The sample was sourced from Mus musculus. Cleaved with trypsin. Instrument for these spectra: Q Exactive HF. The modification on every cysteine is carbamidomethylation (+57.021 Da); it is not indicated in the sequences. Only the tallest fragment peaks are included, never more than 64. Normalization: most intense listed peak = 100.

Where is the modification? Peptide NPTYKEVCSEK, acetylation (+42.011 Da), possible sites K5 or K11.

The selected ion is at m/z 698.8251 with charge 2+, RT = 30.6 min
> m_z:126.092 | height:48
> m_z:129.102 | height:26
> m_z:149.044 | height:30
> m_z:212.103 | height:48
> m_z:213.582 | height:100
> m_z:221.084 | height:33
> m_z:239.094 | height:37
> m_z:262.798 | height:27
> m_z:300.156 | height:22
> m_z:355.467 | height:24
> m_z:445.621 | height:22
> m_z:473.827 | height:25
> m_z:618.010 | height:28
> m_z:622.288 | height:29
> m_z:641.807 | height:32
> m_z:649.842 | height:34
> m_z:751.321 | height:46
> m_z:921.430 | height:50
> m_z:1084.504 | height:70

Ion evidence (y5 at 622.288 and y6 at 751.321) fits K5, not K11. Site: K5. Peptide: NPTYK(ac)EVCSEK.

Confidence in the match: very strong, 99%
Matched peaks: 126.092 imm K(ac)-NH3, 129.102 y1-H2O, 212.103 b2, 622.288 y5, 641.807 y10(2+), 751.321 y6, 921.430 y7, 1084.504 y8